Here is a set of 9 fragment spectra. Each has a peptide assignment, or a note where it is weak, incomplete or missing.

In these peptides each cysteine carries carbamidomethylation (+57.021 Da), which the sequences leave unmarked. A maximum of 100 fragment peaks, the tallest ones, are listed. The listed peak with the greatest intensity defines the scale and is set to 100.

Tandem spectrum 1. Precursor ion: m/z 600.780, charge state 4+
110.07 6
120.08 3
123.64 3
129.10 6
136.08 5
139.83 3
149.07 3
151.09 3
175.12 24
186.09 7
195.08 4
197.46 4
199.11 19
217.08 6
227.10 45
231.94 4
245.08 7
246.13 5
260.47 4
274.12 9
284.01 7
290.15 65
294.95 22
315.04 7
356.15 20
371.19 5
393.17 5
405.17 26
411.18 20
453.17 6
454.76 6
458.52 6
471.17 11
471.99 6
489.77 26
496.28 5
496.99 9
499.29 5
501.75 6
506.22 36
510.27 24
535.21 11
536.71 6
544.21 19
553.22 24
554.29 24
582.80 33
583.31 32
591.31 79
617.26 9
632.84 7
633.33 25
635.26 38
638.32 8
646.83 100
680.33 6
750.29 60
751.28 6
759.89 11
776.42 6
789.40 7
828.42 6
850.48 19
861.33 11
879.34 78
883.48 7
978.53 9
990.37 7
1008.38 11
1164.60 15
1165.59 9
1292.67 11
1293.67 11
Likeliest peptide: ARVQGRALQEGQ[+0.9840]PEEDETDDR
Assignment confidence: 0.45
Lower-ranked matches: ARVQGRALQ[+0.9840]EGQPEEDETDDR (confidence 0.25); ARVQ[+0.9840]GRALQEGQPEEDETDDR (confidence 0.15)
The site of the modification is ambiguous.
Taxon: Homo sapiens
Fragment assignments, assuming the first: 175.12 y1, 290.15 y2, 356.15 internal Q[+0.9840]PE, 405.17 y3, 471.17 internal PEED, 506.22 y4, 544.21 y9-H2O++, 553.22 y9++, 617.26 y5-H2O, 635.26 y5, 750.29 y6, 861.33 y7-H2O, 879.34 y7, 990.37 y8-H2O, 1008.38 y8

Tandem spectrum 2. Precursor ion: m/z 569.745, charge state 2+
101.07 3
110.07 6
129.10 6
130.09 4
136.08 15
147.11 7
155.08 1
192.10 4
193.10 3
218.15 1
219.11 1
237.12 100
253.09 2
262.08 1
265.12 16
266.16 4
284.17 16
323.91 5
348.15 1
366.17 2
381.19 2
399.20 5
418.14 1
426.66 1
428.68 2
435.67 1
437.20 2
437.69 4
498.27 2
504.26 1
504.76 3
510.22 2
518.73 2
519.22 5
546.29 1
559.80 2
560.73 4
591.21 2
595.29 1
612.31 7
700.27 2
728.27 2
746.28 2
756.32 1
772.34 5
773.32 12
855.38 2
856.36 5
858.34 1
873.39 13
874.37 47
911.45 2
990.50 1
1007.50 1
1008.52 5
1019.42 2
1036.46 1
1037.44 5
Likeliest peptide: TYTCNVDHK with an M+1 precursor
Assignment confidence: 0.50
Lower-ranked matches: TYTCN[+0.9840]VDHK (confidence 0.40)
A deamidated peptide is hard to tell from a heavier isotope of the unmodified one.
Fragment assignments, assuming the first: 110.07 Imm-H, 129.10 y1-H2O, 130.09 y1-NH3, 136.08 Imm-Y, 147.11 y1, 237.12 a2, 253.09 internal DH, 262.08 internal TC, 265.12 b2, 266.16 y2-H2O, 284.17 y2, 348.15 b3-H2O, 366.17 b3, 381.19 y3-H2O, 399.20 y3, 428.68 y7-NH3++, 437.20 y7++, 498.27 y4, 510.22 y8-NH3++, 518.73 y8++, 595.29 y5-NH3, 612.31 y5, 772.34 y6, 855.38 y7-H2O, 856.36 y7-NH3, 873.39 y7, 1036.46 y8

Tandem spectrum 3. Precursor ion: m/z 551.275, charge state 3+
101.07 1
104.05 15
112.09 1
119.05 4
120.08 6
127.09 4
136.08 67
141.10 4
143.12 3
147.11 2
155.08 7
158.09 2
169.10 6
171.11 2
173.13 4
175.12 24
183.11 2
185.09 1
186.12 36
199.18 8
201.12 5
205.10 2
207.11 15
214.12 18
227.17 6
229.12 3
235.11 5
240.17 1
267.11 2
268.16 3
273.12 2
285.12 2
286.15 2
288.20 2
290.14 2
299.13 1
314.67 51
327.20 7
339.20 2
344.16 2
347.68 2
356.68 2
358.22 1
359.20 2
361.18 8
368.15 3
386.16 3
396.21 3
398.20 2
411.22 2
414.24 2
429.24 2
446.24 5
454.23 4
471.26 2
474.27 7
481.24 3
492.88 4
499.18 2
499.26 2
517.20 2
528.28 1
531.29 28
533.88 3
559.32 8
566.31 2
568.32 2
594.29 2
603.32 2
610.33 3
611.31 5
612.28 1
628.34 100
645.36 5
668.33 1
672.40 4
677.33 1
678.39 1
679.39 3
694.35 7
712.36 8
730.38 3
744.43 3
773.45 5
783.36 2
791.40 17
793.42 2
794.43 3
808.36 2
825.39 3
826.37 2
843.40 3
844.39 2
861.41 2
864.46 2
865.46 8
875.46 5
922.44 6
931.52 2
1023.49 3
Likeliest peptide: NVLSGGTTMYPGIADR
Assignment confidence: 0.99
Fragment assignments: 104.05 Imm-M, 112.09 Imm-R-NH3, 127.09 internal PG-CO, 136.08 Imm-Y, 143.12 internal GI-CO, 155.08 internal PG, 158.09 y1-NH3, 171.11 internal GI, 173.13 internal LS-CO, 175.12 y1, 183.11 internal LS-H2O, 186.12 a2, 201.12 internal LS, 214.12 b2, 268.16 internal PGI, 273.12 y2-NH3, 290.14 y2, 314.67 y6++, 327.20 b3, 339.20 internal PGIA, 344.16 y3-NH3, 361.18 y3, 396.21 y7++, 414.24 b4, 454.23 b5-NH3, 471.26 b5, 474.27 y4, 528.28 b6, 531.29 y5, 610.33 y6-H2O, 611.31 b7-H2O, 628.34 y6, 712.36 b8-H2O, 791.40 y7, 843.40 b9-H2O, 844.39 b9-NH3, 861.41 b9, 922.44 y8, 1023.49 y9

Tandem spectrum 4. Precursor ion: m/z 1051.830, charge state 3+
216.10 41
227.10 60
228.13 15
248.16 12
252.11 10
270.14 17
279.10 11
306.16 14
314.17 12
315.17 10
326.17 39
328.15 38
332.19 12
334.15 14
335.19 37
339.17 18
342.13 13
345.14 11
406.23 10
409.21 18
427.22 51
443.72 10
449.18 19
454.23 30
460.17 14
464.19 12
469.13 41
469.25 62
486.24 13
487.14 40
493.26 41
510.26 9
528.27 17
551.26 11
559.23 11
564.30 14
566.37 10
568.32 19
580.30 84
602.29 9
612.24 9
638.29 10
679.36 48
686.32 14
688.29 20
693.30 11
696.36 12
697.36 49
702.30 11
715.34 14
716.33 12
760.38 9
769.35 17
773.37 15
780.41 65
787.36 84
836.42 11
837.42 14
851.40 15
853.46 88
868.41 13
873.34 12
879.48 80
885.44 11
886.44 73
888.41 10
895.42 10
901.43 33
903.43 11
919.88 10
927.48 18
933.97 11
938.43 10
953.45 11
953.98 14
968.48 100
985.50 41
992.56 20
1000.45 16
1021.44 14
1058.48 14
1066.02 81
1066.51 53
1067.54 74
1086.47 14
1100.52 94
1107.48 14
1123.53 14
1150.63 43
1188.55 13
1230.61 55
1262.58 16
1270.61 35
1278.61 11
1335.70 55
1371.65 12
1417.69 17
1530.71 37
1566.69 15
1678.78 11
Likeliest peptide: [+43.0058]-VVVDVSHEDPEVQFNWYVDGVEVHNAK
Assignment confidence: 0.90
Taxon: Homo sapiens
Fragment assignments: 314.17 internal VVD, 315.17 y3-NH3, 326.17 internal PEV, 332.19 y3, 342.13 internal EDP, 454.23 internal PEVQ, 464.19 internal NWY, 469.25 y4, 568.32 y5, 679.36 y6-H2O, 697.36 y6, 715.34 internal PEVQFN, 836.42 y8-NH3, 853.46 y8, 903.43 y15++, 938.43 y24+++, 953.45 b16-H2O++, 968.48 y9, 1066.02 y18++, 1067.54 y10, 1123.53 y19++, 1230.61 y11, 1530.71 y13

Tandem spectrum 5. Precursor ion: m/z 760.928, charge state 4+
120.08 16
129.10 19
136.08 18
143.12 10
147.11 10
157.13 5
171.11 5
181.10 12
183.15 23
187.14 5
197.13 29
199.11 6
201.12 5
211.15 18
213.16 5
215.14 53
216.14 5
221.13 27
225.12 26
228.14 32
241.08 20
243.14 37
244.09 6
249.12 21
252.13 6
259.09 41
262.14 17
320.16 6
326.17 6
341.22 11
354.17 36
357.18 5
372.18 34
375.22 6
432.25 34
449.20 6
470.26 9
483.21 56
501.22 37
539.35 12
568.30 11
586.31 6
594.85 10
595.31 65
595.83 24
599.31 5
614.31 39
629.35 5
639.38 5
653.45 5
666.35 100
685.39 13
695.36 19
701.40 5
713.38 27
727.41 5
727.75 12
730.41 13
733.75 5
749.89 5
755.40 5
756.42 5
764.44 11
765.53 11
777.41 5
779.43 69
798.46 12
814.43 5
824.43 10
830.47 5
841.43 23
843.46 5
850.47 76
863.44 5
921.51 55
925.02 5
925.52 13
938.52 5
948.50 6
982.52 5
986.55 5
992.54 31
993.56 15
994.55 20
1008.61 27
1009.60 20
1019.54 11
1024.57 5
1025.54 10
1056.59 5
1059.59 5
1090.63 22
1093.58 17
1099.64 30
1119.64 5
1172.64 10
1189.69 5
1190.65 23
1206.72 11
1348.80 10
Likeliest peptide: [+42.0106]-KDAGTITGLNVLRIINEPTAAAIAYGLDK
Assignment confidence: 0.80
Lower-ranked matches: K[+42.0106]DAGTITGLNVLRIINEPTAAAIAYGLDK (confidence 0.15)
The site of the modification is ambiguous.
Taxon: Homo sapiens
Fragment assignments, assuming the first: 129.10 y1-H2O, 136.08 Imm-Y, 143.12 a1, 147.11 y1, 171.11 b1, 244.09 internal DAG, 249.12 b5-H2O++, 262.14 y2, 341.22 internal IIN, 357.18 b3, 375.22 y3, 432.25 y4, 449.20 internal YGLD, 470.26 internal IINE, 595.31 y5, 595.83 y12++, 666.35 y6, 756.42 prec-H2O++++, 779.43 y7, 850.47 y8, 921.51 y9, 992.54 y10, 1093.58 y11, 1119.64 y21-NH3++, 1172.64 y12-H2O, 1190.65 y12

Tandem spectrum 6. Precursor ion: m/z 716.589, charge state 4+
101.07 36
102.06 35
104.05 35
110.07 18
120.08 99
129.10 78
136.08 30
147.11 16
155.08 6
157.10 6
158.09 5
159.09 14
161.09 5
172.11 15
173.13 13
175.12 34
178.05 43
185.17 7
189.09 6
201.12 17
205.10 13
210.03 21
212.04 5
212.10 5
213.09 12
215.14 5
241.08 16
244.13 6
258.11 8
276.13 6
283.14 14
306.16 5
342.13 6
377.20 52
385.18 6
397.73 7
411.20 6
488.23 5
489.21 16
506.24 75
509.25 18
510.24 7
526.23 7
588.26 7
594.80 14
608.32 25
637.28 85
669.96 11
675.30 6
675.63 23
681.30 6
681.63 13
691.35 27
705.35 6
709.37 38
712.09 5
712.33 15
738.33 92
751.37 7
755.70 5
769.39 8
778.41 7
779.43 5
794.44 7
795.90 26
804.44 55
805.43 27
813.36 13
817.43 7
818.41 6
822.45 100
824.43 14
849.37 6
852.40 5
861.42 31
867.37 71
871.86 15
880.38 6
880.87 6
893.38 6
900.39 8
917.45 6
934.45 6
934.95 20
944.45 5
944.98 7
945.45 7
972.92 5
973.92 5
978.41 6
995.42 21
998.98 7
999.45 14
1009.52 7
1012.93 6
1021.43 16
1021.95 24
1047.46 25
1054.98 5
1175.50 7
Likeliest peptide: LSNGHVTIPGQQDKDMFQETMEAMR
Assignment confidence: 0.99
Taxon: Homo sapiens
Fragment assignments: 101.07 Imm-Q, 102.06 Imm-E, 104.05 Imm-M, 110.07 Imm-H, 120.08 Imm-F, 155.08 internal PG, 158.09 y1-NH3, 173.13 a2, 175.12 y1, 201.12 b2, 215.14 internal TI, 244.13 internal DK, 258.11 internal QE, 276.13 internal FQ, 283.14 internal PGQ, 306.16 y2, 377.20 y3, 411.20 internal PGQQ, 488.23 y4-H2O, 489.21 y4-NH3, 506.24 y4, 509.25 b5, 526.23 internal PGQQD, 608.32 b6, 637.28 y5, 681.30 y17+++, 681.63 y17+++ isotope, 691.35 b7-H2O, 709.37 b7, 712.09 prec-H2O++++, 712.33 prec-NH3++++, 738.33 y6, 795.90 b15++, 804.44 b8-H2O, 805.43 b8-NH3, 822.45 b8, 849.37 y7-H2O, 852.40 b16-H2O++, 861.42 b16++, 867.37 y7, 871.86 y14-NH3++, 880.38 y14++, 934.95 b17++, 972.92 y16++, 978.41 y8-NH3, 995.42 y8, 998.98 b18++, 1012.93 y17-NH3++, 1021.43 y17++, 1054.98 b19-NH3++

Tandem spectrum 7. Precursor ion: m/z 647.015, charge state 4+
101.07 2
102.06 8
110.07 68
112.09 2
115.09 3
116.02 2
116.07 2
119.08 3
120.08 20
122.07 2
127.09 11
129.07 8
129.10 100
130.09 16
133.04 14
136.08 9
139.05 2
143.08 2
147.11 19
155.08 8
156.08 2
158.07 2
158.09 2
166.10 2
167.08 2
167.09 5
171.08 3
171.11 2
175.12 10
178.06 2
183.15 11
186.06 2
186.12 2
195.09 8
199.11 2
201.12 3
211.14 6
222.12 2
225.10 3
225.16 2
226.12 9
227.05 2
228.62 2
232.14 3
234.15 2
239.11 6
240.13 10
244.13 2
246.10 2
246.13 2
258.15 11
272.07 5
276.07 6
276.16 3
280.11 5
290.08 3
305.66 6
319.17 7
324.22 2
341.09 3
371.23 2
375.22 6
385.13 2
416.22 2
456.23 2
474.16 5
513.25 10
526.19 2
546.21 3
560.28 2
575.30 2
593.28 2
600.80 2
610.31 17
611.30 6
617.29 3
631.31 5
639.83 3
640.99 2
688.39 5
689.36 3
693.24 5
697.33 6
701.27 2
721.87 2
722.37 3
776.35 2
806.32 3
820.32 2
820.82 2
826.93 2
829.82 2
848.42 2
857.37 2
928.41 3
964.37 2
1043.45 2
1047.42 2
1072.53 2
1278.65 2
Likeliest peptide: HTCFLDTDGHPTCDACSPGHSGR
Assignment confidence: 0.99
Taxon: Homo sapiens
Fragment assignments: 110.07 Imm-H, 112.09 Imm-R-NH3, 120.08 Imm-F, 133.04 Imm-C(cam), 158.09 y1-NH3, 175.12 y1, 228.62 y4++, 232.14 y2, 239.11 b2, 305.66 y6++, 319.17 y3, 456.23 y4, 474.16 internal PTCD, 513.25 y5, 546.21 b4, 593.28 y6-NH3, 610.31 y6, 697.33 y7, 820.32 b14-H2O++, 820.82 b14-H2O++ isotope, 857.37 y8, 928.41 y9, 1047.42 b9

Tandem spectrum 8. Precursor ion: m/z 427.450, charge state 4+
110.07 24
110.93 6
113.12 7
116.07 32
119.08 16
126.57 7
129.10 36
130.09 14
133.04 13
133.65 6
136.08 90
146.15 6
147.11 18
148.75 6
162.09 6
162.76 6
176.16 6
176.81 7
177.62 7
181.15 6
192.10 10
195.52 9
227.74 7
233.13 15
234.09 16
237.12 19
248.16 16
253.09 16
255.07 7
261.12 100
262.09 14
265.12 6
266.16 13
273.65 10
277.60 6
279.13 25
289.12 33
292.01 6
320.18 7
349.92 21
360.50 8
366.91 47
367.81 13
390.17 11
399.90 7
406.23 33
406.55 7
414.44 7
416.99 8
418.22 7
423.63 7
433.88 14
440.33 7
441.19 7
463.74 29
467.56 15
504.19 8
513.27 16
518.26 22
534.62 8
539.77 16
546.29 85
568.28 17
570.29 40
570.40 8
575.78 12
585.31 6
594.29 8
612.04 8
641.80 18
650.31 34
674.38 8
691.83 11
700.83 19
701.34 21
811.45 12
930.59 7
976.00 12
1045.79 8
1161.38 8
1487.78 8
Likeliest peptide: [+42.0106]-TYTCNVDHKPSNTK
Assignment confidence: 0.99
Fragment assignments: 110.07 Imm-H, 116.07 a1, 129.10 y1-H2O, 130.09 y1-NH3, 133.04 Imm-C(cam), 136.08 Imm-Y, 147.11 y1, 234.09 internal TC-CO, 237.12 internal YT-CO, 248.16 y2, 253.09 internal DH, 262.09 internal TC, 265.12 internal YT, 266.16 internal HK, 273.65 y5++, 279.13 a2, 289.12 b2-H2O, 390.17 b3-H2O, 406.23 y7++, 433.88 y11+++, 463.74 y8++, 467.56 y12+++, 513.27 y9++, 546.29 y5, 570.29 y10++, 641.80 y11-NH3++, 650.31 y11++, 674.38 y6, 691.83 y12-H2O++, 700.83 y12++, 701.34 y12++ isotope, 811.45 y7

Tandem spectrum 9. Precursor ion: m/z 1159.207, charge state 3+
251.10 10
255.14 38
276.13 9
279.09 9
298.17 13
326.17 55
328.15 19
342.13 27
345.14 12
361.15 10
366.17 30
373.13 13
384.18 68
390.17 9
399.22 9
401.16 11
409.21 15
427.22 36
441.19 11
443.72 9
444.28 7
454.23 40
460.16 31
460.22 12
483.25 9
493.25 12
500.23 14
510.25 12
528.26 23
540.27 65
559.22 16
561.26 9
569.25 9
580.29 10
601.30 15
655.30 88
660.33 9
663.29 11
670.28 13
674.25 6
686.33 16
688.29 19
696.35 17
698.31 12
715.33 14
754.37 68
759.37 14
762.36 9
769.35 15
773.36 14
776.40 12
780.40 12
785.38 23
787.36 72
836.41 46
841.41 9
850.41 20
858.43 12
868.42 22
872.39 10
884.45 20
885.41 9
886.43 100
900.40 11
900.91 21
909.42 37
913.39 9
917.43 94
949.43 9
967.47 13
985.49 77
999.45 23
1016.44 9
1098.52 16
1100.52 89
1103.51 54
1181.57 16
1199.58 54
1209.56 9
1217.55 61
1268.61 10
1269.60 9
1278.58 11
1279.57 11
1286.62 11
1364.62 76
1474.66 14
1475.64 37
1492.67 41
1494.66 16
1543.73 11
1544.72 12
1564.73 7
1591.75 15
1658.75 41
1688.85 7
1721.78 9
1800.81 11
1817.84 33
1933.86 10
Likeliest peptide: TPEVTCVVVDVSQEDPEVQFNWYVDGVEVH
Assignment confidence: 0.99
Taxon: Homo sapiens
Fragment assignments: 255.14 y2, 276.13 internal QF, 326.17 internal PEV, 328.15 b3, 342.13 internal EDP, 345.14 internal SQE, 361.15 internal VTC, 366.17 y3-H2O, 373.13 internal QED, 384.18 y3, 390.17 internal QFN, 399.22 a4, 401.16 internal DGVE, 409.21 b4-H2O, 427.22 b4, 441.19 internal DPEV, 454.23 internal PEVQ, 460.16 internal SQED, 460.22 internal VTCV, 483.25 y4, 510.25 b5-H2O, 528.26 b5, 540.27 y5, 655.30 y6, 670.28 b6-H2O, 688.29 b6, 715.33 internal PEVQFN, 754.37 y7, 759.37 a7, 769.35 b7-H2O, 787.36 b7, 858.43 a8, 868.42 b8-H2O, 886.43 b8, 900.91 y15-NH3++, 909.42 y15++, 917.43 y8, 985.49 b9, 1100.52 b10, 1103.51 y9, 1181.57 b11-H2O, 1199.58 b11, 1217.55 y10, 1268.61 b12-H2O, 1286.62 b12, 1364.62 y11, 1474.66 y25++, 1475.64 y12-NH3, 1492.67 y12, 1543.73 b14, 1544.72 b14 isotope, 1591.75 y13, 1658.75 b15, 1800.81 y15-NH3, 1817.84 y15

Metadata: The sample material stems from Homo sapiens. The experiment used HCD for fragmentation.